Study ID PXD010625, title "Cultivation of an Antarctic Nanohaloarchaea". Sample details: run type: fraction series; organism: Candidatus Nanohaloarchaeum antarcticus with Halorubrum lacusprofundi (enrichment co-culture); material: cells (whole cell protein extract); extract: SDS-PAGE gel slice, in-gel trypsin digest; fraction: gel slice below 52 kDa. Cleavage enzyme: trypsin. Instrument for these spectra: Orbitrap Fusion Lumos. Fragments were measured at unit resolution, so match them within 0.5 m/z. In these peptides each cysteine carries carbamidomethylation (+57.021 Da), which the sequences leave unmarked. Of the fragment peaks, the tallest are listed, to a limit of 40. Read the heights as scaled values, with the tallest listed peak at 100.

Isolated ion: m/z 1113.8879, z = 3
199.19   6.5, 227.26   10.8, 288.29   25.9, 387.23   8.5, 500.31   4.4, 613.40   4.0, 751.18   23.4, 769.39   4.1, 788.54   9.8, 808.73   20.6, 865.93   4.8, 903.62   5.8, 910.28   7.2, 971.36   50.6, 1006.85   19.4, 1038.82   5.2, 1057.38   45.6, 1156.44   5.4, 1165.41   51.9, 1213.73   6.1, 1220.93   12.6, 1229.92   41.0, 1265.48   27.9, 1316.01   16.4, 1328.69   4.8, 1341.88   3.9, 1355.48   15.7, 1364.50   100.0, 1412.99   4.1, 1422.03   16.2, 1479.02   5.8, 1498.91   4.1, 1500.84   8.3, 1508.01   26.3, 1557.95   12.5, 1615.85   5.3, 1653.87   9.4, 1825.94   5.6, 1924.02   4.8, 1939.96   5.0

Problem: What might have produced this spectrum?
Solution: ILVGDDPTAETDTAPIDDSGIALRDAATAADLR
ID confidence: 99%
Other contenders: none

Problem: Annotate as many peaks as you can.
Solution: 1364.50 [y27^2+] | 1165.41 [y23^2+] | 971.36 [y19^2+] | 1057.38 [y21^2+] | 1229.92 [y24^2+] | 1265.48 [y25^2+] | 1508.01 [y30^2+] | 288.29 [y2] | 751.18 [y15^2+] | 808.73 [y16^2+] | 1006.85 [y20^2+] | 1316.01 [y26^2+] | 1422.03 [y28^2+] | 1355.48 [y27-18^2+] | 1220.93 [y24-18^2+] | 227.26 [b2] | 788.54 [y8] | 1500.84 [y15] | 199.19 [a2] | 903.62 [y9] | 1825.94 [y18-18] | 1615.85 [y16] | 1038.82 [y31^3+] | 1328.69 [b13] | 865.93 [y17^2+] | 1924.02 [y19-17] | 1412.99 [y28-18^2+] | 1498.91 [y30-18^2+] | 613.40 [b6]

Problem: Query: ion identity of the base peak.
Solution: The ion observed at m/z 1364.50 is y27^2+. It represents the last 27 residues (PTAETDTAPIDDSGIALRDAATAADLR), charge 2+.

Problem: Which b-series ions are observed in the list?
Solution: b2, b6 and b13.

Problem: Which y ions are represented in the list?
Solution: y2, y8, y9, y15, y16, y17, y19, y20, y21, y23, y24, y25, y26, y27, y28, y30 and y31.

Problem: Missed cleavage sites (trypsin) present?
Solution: 1 in total, after R24.